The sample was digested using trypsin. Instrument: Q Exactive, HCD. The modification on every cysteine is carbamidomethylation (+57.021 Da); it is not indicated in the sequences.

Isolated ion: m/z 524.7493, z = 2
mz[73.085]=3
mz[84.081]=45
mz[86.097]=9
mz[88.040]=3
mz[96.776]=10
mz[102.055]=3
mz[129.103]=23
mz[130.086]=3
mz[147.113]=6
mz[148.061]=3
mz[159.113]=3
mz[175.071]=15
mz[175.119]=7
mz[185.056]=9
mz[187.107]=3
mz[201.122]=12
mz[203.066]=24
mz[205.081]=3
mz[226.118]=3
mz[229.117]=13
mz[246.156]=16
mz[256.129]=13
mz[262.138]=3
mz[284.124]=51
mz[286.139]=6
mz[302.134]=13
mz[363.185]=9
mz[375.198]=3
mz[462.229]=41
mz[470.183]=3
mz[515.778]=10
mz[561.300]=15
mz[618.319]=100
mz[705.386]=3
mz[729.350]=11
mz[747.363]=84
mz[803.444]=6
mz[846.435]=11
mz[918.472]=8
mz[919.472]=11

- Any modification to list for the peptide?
  No.

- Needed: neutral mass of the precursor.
  1047.484 Da = 2 × (m/z − 1.00728).

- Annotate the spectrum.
  175.119 y1, 246.156 y2, 375.198 y3, 462.229 y4, 561.300 y5, 618.319 y6, 747.363 y7, 846.435 y8, 203.066 b2, 302.134 b3, 729.350 y7-H2O, 185.056 b2-H2O, 284.124 b3-H2O, 470.183 b5-H2O, 88.040 a1, 175.071 a2, 159.113 SV-CO internal, 187.107 SV internal, 201.122 VE-CO internal, 229.117 VE internal, 286.139 VEG internal, 102.055 imm E

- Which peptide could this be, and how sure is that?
  DSVEGVSEAR [0.99]

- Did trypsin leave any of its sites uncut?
  No, none.